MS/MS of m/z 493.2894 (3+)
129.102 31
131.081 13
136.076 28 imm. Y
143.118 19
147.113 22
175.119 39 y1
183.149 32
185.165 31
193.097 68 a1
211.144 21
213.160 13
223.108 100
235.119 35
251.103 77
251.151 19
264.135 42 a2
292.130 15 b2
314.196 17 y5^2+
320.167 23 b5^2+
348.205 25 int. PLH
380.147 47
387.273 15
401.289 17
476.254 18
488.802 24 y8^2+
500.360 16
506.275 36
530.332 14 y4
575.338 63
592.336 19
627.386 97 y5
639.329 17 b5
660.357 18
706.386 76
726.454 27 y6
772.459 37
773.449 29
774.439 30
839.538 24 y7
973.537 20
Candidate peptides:
  [+57.0215]-YAPLHLVPLIER (0.70)
Measured neutral mass: 1476.846 Da

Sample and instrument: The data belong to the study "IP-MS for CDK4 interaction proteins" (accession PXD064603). The sample was taken from Homo sapiens. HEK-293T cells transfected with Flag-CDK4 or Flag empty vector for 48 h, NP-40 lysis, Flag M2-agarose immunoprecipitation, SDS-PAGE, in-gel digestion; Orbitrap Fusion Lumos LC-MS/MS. Recorded for this sample: strain: HEK-293T; material: cells; genotype: Flag-CDK4 overexpression; treatment: anti-Flag immunoprecipitation; time: 48 h after transfection; extract: Flag M2-agarose pull-down, SDS-PAGE. Proteins were digested with trypsin. The measurements used Orbitrap Fusion Lumos as the mass spectrometer and HCD for fragmentation.